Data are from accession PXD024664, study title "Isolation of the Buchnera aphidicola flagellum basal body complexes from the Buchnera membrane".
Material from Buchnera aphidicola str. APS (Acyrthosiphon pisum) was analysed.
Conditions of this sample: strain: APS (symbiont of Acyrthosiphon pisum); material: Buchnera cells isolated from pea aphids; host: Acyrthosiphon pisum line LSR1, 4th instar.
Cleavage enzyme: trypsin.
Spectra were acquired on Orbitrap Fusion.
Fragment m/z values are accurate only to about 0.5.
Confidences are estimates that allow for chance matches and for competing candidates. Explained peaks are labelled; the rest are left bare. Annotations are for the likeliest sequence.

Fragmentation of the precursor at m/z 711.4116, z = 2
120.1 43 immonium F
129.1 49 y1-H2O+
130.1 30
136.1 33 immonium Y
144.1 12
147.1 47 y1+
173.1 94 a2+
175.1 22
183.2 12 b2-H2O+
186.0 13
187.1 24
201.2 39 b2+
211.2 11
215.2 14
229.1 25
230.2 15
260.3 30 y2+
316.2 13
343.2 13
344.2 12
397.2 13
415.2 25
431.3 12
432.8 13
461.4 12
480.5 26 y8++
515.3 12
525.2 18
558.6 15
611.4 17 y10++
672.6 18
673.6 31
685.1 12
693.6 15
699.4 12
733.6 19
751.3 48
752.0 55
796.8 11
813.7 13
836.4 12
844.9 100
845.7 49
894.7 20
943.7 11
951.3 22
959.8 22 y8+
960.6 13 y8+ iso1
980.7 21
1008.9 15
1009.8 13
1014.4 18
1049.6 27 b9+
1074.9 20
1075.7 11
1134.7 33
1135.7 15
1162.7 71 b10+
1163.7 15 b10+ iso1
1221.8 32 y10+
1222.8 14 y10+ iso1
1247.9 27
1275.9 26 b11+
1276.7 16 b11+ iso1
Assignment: SIFDLRPYGLIK 99%
Chemical formula: C68H108N16O17 | Theoretical neutral mass: 1420.8078 Da | Precursor error: +0.6 ppm | Share of listed intensity explained: 40% | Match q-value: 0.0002 | Source protein: S-adenosylmethionine synthase (metK, P57486) | Observed mass: 1420.809 Da | Residues the ladder does not order: S1-I2, F3-D4, L5-G9